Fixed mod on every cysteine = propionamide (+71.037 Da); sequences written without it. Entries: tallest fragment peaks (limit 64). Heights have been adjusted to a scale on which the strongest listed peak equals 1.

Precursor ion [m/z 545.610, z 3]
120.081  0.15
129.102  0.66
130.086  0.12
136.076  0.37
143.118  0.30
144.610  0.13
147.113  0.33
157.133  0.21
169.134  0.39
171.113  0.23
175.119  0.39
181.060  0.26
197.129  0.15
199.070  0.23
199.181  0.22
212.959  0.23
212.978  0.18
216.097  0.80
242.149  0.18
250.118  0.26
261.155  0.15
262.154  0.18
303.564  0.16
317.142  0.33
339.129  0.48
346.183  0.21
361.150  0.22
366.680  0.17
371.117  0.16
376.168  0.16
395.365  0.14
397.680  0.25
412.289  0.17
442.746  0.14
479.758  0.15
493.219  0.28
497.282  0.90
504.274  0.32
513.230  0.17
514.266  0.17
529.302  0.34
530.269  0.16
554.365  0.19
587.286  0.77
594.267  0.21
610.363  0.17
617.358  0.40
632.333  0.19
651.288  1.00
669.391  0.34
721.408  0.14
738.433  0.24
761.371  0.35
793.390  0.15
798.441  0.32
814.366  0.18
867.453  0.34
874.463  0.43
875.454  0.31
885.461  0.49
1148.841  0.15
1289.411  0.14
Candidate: KGILAADESVGTM[Oxidation]GNR (confidence 0.99)
PTMs: oxidation on M13
Molecular formula: C66H115N21O25S
Matched intensity: 30%
Bonds covered: 10 of 15
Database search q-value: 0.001
Protein: Fructose-bisphosphate aldolase B (ALDOB, Q3T0S5)
Protein positions: 28-43
Organism: Bos taurus
Neutral mass: 1633.808 Da
Cleavage: one end was not made by the enzyme
Stretches of unproven order: K1-L4, G14-N15
Interpreted peaks: 175.119 [y1], 317.142 [y6-H2O 2+], 346.183 [y3], 366.680 [y7-H2O 2+], 412.289 [b4], 493.219 [y4], 530.269 [y5-CH4SO], 554.365 [b6], 587.286 [y6-CH4SO], 594.267 [y5], 651.288 [y6], 669.391 [b7], 798.441 [b8], 867.453 [b9-H2O], 885.461 [b9]

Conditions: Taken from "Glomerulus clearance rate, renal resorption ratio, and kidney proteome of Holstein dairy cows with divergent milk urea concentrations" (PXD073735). Organism of origin: Bos taurus. The proteins underwent trypsin digestion. What were the spectra measured on? Q Exactive HF.